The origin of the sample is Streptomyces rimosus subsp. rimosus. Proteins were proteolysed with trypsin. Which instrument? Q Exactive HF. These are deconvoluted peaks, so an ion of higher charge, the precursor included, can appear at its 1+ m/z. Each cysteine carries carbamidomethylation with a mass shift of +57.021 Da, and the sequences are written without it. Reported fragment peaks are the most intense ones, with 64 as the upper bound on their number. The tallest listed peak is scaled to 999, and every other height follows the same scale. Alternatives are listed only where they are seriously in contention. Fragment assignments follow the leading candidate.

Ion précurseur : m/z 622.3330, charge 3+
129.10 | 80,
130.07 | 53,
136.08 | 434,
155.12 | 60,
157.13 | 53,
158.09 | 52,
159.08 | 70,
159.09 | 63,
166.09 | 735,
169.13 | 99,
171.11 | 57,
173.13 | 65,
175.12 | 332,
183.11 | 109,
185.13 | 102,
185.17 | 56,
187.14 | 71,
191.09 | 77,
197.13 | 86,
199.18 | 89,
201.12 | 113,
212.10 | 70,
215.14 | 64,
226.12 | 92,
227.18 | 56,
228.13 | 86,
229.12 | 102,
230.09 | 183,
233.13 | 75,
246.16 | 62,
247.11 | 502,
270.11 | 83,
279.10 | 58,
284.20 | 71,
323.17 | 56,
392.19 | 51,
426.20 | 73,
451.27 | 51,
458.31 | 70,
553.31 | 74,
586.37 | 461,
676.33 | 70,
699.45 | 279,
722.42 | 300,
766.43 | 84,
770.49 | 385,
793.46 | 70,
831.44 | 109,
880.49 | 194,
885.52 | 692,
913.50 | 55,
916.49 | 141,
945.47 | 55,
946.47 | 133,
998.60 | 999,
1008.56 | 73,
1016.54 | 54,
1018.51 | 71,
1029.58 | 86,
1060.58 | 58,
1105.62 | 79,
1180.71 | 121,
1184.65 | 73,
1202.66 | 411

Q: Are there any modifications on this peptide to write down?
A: None.

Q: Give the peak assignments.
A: 136.08 = imm. Y, 158.09 = y1-NH3, 159.08 = b2, 175.12 = y1, 284.20 = internal-LAV, 323.17 = internal-PPQ, 392.19 = internal-YDL, 458.31 = y4, 722.42 = y6, 793.46 = y7, 880.49 = y8, 1008.56 = y9, 1105.62 = y10, 1184.65 = y11-H2O, 1202.66 = y11

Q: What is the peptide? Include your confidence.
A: GTYDLIPPQSATYLAVR
Confidence: near certain

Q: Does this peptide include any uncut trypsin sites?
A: It has none.